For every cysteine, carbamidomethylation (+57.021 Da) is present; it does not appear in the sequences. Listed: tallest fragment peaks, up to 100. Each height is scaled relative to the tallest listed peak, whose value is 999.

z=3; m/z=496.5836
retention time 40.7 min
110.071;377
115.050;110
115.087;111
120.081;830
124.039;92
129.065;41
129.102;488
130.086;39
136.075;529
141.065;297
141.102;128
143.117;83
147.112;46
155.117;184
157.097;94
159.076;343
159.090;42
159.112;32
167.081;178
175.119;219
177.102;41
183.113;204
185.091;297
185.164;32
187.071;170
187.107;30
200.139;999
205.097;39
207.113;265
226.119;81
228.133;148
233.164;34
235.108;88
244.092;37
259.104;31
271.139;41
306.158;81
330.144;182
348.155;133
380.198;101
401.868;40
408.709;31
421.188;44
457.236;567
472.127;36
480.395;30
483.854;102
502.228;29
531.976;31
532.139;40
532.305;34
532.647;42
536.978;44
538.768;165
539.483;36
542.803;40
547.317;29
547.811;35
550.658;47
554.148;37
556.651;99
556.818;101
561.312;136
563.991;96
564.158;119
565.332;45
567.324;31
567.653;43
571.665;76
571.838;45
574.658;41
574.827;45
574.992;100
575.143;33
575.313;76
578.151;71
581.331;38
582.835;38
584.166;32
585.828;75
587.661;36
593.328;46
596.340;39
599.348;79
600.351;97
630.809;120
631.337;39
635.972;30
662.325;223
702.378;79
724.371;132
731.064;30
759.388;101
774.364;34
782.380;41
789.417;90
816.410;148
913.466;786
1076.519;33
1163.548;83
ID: NLPSYPGPNK(gg)MR
Reliability: very high, 99%
Mods: a diglycine remnant of ubiquitin on K10
Chemical formula: C64H102N20O19S
Theoretical neutral mass: 1486.7351 Da
Bond coverage: 8 of 11
Source protein: Ras GTPase-activating protein 3 (Rasa3, Q60790)
Position in protein: 23-34
Annotation: 136.075 (immonium Y); 175.119 (y1); 200.139 (a2); 228.133 (b2); 306.158 (y2); 330.144 (internal PSY-H2O); 348.155 (internal PSY); 380.198 (y5^2); 408.709 (y6^2); 457.236 (y7^2); 502.228 (internal PSYPG); 538.768 (y8^2); 630.809 (y10^2); 759.388 (y5); 816.410 (y6); 913.466 (y7); 1076.519 (y8); 1163.548 (y9)

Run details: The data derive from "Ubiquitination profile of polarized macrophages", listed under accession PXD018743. Sample organism: Mus musculus. Experimental condition: material: macrophages; treatment: interleukin-4; extract: K-ε-GG ubiquitin remnant peptide enrichment. Proteolysis: trypsin. Peptides were fragmented with HCD and the spectra were recorded on Q Exactive.